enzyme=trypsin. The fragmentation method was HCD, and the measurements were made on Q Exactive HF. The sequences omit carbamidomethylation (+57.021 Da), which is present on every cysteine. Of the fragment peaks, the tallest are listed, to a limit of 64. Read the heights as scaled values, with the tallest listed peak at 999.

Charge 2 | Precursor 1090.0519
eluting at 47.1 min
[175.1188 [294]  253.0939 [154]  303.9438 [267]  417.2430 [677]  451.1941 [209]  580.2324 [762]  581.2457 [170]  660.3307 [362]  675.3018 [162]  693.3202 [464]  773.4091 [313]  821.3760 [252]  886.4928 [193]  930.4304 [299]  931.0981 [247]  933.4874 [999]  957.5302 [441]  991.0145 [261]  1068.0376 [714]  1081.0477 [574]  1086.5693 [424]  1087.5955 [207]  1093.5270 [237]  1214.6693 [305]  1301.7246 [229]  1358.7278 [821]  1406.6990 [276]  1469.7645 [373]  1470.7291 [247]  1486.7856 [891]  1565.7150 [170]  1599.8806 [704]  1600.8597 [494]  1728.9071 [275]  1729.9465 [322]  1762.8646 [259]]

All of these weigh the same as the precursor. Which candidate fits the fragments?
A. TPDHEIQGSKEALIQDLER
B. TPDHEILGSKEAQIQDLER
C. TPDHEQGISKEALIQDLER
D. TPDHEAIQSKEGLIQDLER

A, sequence TPDHEIQGSKEALIQDLER. How many b and y ions does each candidate match? 22 for A, 14 for B, 18 for C and 13 for D.

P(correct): 99%
Ion assignments: 933.4874 y16^2, 1486.7856 y13, 1358.7278 y12, 580.2324 b5, 1599.8806 y14, 417.2430 y3, 1081.0477 prec-H2O^2, 693.3202 b6, 957.5302 y8, 1086.5693 y9, 1469.7645 y13-NH3, 660.3307 y5, 773.4091 y6, 1214.6693 y10, 175.1188 y1, 1406.6990 b13, 1728.9071 y15, 991.0145 y17^2, 1762.8646 b16, 821.3760 b7, 1093.5270 b10, 1301.7246 y11, 451.1941 b4, 886.4928 y7, 675.3018 b6-H2O, 253.0939 internal-DH